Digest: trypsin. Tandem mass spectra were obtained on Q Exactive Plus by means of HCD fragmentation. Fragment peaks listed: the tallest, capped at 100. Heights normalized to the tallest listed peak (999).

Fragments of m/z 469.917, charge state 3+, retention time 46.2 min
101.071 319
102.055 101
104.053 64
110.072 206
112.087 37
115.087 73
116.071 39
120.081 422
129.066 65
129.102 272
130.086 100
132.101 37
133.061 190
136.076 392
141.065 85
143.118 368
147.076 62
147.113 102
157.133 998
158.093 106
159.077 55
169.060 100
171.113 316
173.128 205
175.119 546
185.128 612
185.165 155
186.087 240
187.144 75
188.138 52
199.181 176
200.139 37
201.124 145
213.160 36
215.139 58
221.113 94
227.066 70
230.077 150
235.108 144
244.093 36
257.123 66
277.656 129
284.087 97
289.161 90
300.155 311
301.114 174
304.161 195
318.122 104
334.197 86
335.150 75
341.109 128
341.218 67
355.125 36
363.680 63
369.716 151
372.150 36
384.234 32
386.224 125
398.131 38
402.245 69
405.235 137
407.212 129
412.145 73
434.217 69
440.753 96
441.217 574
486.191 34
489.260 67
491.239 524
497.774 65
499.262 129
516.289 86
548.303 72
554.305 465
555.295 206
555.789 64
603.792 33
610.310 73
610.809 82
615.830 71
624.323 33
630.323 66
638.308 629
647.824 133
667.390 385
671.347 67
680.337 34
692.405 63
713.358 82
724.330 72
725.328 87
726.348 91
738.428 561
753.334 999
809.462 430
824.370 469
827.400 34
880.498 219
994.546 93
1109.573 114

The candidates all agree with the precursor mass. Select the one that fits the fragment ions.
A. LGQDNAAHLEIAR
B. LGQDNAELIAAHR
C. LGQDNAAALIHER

C = LGQDNAAALIHER. Matched b and y ions per candidate: 13 for A, 11 for B and 19 for C.

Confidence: 0.99
Peak assignments: [(175.12, "y_1+"), (304.16, "y_2+"), (441.22, "y_3+"), (221.11, "y_3++"), (554.31, "y_4+"), (277.66, "y_4++"), (667.39, "y_5+"), (334.20, "y_5++"), (738.43, "y_6+"), (369.72, "y_6++"), (809.46, "y_7+"), (405.24, "y_7++"), (880.50, "y_8+"), (440.75, "y_8++"), (994.55, "y_9+"), (497.77, "y_9++"), (1109.57, "y_10+"), (647.82, "y_12++"), (171.11, "b_2+"), (158.09, "y_1-NH3+"), (489.26, "y_9-NH3++"), (610.31, "y_11-H2O++"), (610.81, "y_11-NH3++"), (724.33, "b_8-NH3+"), (143.12, "a_2+"), (257.12, "int(NAA)"), (301.11, "int(GQD)"), (372.15, "int(DNAA)"), (101.07, "imm Q"), (102.06, "imm E"), (110.07, "imm H"), (112.09, "imm R-NH3")]